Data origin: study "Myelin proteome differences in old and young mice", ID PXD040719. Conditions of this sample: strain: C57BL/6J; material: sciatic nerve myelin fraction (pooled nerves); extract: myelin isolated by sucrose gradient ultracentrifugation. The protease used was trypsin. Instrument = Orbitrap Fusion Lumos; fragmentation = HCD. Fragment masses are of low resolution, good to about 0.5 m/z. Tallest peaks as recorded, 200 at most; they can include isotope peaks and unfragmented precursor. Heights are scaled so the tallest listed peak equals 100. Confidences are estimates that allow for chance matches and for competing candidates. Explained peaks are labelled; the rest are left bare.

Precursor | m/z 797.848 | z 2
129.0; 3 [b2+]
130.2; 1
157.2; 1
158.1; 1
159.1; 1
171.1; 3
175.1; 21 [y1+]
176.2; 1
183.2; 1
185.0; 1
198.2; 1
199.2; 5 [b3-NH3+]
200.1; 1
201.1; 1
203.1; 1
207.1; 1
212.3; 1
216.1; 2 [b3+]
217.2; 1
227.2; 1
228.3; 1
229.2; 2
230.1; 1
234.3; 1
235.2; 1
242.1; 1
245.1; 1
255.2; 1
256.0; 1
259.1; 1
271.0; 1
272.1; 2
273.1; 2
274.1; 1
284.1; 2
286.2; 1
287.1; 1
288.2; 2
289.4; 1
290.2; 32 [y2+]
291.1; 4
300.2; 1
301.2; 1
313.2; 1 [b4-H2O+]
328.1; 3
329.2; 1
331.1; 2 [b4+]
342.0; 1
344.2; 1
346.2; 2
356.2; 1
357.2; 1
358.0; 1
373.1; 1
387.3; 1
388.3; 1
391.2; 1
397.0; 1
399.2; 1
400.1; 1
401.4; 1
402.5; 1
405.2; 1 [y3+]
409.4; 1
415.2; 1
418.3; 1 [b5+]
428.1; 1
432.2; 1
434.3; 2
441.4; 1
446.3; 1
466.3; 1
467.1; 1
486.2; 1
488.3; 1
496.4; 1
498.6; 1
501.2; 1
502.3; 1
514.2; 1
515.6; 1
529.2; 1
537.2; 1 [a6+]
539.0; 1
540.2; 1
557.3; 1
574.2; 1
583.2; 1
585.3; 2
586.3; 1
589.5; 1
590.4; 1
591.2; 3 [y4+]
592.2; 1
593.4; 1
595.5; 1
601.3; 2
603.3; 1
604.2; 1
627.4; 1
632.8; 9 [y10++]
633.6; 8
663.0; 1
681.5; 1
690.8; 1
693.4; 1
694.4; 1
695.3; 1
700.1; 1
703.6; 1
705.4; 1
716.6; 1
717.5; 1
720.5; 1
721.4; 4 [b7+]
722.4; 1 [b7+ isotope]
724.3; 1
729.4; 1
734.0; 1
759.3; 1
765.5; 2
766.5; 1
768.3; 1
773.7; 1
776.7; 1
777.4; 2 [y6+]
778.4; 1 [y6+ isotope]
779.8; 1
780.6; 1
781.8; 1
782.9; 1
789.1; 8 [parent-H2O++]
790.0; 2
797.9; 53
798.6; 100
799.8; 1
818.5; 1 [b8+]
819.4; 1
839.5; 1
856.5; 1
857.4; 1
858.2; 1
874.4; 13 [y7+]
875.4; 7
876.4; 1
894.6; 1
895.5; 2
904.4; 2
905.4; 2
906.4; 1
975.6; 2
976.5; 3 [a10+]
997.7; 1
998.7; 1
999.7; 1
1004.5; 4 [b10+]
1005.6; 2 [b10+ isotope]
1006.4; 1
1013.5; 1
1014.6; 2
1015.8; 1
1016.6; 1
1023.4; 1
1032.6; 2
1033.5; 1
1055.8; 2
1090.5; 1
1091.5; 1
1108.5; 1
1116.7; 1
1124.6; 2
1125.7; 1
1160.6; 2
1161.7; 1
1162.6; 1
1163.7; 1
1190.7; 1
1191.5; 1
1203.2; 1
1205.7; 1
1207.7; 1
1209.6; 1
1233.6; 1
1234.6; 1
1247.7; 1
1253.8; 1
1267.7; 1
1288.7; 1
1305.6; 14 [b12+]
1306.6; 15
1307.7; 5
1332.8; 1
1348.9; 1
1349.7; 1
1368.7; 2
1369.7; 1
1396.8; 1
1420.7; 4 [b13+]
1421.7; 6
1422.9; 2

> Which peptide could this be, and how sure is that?
AGSDSFRPGEWDDR [firm]

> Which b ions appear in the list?
b2, b3, b4, b5, b7, b8, b10, b12 and b13.

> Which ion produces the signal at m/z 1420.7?
m/z 1420.7 is labelled b13+, which refers to the first 13 residues (AGSDSFRPGEWDD), charge 1+.

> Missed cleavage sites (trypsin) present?
No missed cleavages.